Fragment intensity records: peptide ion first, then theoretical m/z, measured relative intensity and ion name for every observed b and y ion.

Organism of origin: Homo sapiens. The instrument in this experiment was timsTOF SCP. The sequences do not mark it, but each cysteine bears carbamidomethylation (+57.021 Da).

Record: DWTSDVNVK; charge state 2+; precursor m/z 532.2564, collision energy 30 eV
[302.114,58] b2,
[360.224,69] y3,
[459.293,46] y4,
[574.320,45] y5,
[661.352,100] y6,
[762.399,88] y7

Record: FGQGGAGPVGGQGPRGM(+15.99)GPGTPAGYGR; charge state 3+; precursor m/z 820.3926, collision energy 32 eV
[333.156,36] b3,
[390.177,68] b4,
[447.199,41] b5,
[452.225,37] y4,
[518.236,32] b6,
[575.257,50] b7,
[764.360,43] b17^2,
[844.900,48] y18^2,
[875.437,65] y9,
[942.960,42] y20^2,
[971.471,58] y21^2,
[1013.480,36] b12,
[1064.011,100] y24^2,
[1156.551,45] y26^2

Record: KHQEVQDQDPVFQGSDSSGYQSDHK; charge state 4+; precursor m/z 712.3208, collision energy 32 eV
[266.161,50] b2,
[389.180,3] y6^2,
[433.212,20] b7^2,
[486.231,38] y4,
[497.241,32] b8^2,
[523.262,4] b4,
[554.755,41] b9^2,
[603.281,31] b10^2,
[614.289,23] y5,
[622.331,47] b5,
[634.263,48] y12^2,
[652.815,46] b11^2,
[750.389,25] b6,
[771.826,100] y14^2,
[790.379,26] b13^2,
[821.361,70] y15^2,
[834.374,19] y7,
[869.887,32] y16^2,
[927.400,21] y17^2,
[993.475,17] b8,
[1108.502,38] b9,
[1123.465,36] y10,
[1267.519,23] y12

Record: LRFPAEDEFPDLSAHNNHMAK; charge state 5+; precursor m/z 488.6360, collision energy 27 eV
[218.150,51] y2,
[270.192,25] b2,
[349.190,30] y3,
[357.671,46] y6^2,
[357.700,51] b6^2,
[417.261,100] b3,
[426.201,32] y7^2,
[461.719,67] y8^2,
[479.735,48] b8^2,
[486.249,23] y4,
[505.235,39] y9^2,
[514.314,8] b4,
[561.777,33] y10^2,
[585.351,39] b5,
[600.292,24] y5,
[601.796,20] b10^2,
[619.291,41] y11^2,
[659.309,52] b11^2,
[667.817,43] y12^2,
[714.335,31] y6,
[714.393,31] b6,
[829.420,43] b7,
[851.394,15] y7,
[922.431,42] y8,
[958.463,34] b8

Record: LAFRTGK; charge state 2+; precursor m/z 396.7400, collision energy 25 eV
[305.182,38] y3,
[461.283,42] y4,
[488.298,39] b4,
[608.352,100] y5,
[646.367,12] b6,
[679.389,61] y6

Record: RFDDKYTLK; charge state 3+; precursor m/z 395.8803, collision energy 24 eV
[361.245,100] y3,
[384.219,92] y6^2,
[413.198,91] b6^2,
[419.204,91] b3,
[524.308,74] y4,
[534.231,58] b4,
[662.326,45] b5,
[825.389,52] b6,
[926.437,38] b7

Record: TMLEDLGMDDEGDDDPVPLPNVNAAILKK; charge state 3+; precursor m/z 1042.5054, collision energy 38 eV
[233.095,53] b2,
[346.180,31] b3,
[388.292,42] y3,
[475.222,61] b4,
[501.376,62] y4,
[534.332,78] y10^2,
[590.249,47] b5,
[639.401,100] y12^2,
[643.450,91] y6,
[703.333,56] b6,
[737.461,78] y14^2,
[757.493,21] y7,
[760.355,33] b7,
[852.488,59] y16^2,
[856.561,39] y8,
[891.395,62] b8,
[1006.422,79] b9,
[1067.657,42] y10,
[1180.741,25] y11,
[1212.092,58] y23^2,
[1268.634,21] y24^2,
[1277.794,60] y12,
[1326.147,64] y25^2

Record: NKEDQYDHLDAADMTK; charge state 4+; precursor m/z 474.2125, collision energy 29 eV
[248.160,40] y2,
[379.201,59] y3,
[487.215,46] b4,
[494.228,37] y4,
[565.265,19] y5,
[615.273,43] b5,
[629.770,100] b10^2,
[636.302,33] y6,
[665.289,46] b11^2,
[751.329,52] y7

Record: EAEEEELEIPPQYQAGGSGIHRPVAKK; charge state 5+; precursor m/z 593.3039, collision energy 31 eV
[459.172,31] b4,
[546.835,40] y10^2,
[575.346,82] y11^2,
[588.215,39] b5,
[603.857,100] y12^2,
[639.375,61] y13^2,
[717.257,36] b6,
[784.936,56] y15^2,
[830.341,53] b7,
[946.018,80] y18^2,
[959.384,49] b8

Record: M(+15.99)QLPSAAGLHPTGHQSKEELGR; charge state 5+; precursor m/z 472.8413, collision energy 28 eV
[175.119,35] y1,
[276.101,48] b2,
[345.224,36] y3,
[389.185,87] b3,
[474.267,49] y4,
[486.238,24] b4,
[542.281,32] y9^2,
[570.791,45] y10^2,
[573.270,32] b5,
[603.310,66] y5,
[621.315,27] y11^2,
[639.319,34] b13^2,
[644.307,10] b6,
[669.842,53] y12^2,
[731.405,20] y6,
[738.371,36] y13^2,
[818.437,100] y7,
[823.424,42] y15^2,
[946.495,34] y8,
[1140.576,18] y10,
[1338.676,29] y12

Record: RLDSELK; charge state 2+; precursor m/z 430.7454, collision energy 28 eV
[260.197,59] y2,
[270.192,22] b2,
[385.219,59] b3,
[472.251,55] b4,
[476.271,17] y4,
[601.294,100] b5,
[704.383,18] y6,
[714.378,25] b6

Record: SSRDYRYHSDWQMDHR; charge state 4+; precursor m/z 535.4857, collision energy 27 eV
[312.178,24] y2,
[343.656,44] y5^2,
[427.205,34] y3,
[436.695,36] y6^2,
[446.199,43] b4,
[494.209,45] y7^2,
[533.247,81] b8^2,
[558.245,33] y4,
[606.254,24] y9^2,
[634.276,100] b10^2,
[686.304,33] y5,
[727.316,30] b11^2,
[791.345,29] b12^2,
[856.865,27] b13^2,
[1152.518,8] b9

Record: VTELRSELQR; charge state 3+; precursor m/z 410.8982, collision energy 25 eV
[303.178,9] y2,
[394.722,32] y6^2,
[416.262,15] y3,
[451.264,34] y7^2,
[464.759,14] b8^2,
[515.786,70] y8^2,
[545.304,23] y4,
[566.309,100] y9^2,
[599.351,22] b5,
[632.336,28] y5